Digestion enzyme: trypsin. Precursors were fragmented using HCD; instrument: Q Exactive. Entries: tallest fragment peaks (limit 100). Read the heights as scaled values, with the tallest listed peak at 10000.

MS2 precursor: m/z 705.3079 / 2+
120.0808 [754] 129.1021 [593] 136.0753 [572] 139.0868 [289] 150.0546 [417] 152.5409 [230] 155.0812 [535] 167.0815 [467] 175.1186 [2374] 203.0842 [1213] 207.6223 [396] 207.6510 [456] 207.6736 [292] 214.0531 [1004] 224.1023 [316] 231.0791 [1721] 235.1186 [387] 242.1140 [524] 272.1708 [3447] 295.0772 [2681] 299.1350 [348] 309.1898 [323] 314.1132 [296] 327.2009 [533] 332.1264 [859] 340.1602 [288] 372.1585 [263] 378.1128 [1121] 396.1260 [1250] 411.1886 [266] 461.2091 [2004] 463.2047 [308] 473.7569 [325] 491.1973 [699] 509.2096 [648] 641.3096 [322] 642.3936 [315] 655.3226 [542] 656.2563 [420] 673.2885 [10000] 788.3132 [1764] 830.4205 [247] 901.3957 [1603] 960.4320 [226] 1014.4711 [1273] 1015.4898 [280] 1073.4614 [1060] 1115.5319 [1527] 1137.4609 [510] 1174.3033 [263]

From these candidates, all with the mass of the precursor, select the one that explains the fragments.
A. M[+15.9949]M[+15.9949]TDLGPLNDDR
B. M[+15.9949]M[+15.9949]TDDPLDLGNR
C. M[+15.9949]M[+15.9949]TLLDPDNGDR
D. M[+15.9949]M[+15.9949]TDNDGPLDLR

C, M[+15.9949]M[+15.9949]TLLDPDNGDR. Ion matches (b and y): 5 for A, 5 for B, 10 for C and 5 for D.

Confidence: firm, 99%
Fragment annotation: 175.1186 y(1), 231.0791 b(2)-CH4SO, 295.0772 b(2), 332.1264 b(3)-CH4SO, 378.1128 b(3)-H2O, 396.1260 b(3), 461.2091 y(4), 491.1973 b(4)-H2O, 509.2096 b(4), 656.2563 y(6)-NH3, 673.2885 y(6), 788.3132 y(7), 901.3957 y(8), 1014.4711 y(9), 1115.5319 y(10)